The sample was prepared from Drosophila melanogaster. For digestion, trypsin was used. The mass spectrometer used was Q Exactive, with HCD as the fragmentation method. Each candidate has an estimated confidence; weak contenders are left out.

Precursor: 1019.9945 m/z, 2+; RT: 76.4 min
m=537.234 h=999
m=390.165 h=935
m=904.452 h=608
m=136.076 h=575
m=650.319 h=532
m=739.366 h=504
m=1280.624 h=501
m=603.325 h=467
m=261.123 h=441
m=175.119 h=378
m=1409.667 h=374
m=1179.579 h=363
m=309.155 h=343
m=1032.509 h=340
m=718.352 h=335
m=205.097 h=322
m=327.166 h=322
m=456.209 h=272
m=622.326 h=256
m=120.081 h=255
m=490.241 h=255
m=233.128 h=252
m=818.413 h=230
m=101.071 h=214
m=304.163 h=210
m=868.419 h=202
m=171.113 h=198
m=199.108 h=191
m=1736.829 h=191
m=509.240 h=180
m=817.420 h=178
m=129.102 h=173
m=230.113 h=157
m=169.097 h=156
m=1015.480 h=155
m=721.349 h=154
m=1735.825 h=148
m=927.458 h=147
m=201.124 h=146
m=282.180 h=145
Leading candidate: FGVPTQETFQSVDLWER (confident)
Modified residues: none; Calculated mass: 2037.9796 Da; Precursor mass error: -2.5 ppm; Bonds covered: 13 of 16; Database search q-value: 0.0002; Organism: Drosophila melanogaster; Observed mass: 2037.974 Da; Specificity: one end was not made by the enzyme
Assigned peaks: {"101.071": "Imm-Q", "120.081": "Imm-F", "175.119": "y1", "205.097": "b2", "304.163": "b3", "309.155": "int PTQ-H2O", "327.166": "int PTQ", "456.209": "int PTQE", "490.241": "y3", "603.325": "y4", "718.352": "y5", "817.420": "y6", "868.419": "y14²⁺", "904.452": "y7", "1015.480": "y8-NH3", "1032.509": "y8", "1179.579": "y9", "1280.624": "y10", "1409.667": "y11", "1735.825": "b15", "1736.829": "b15 M+1"}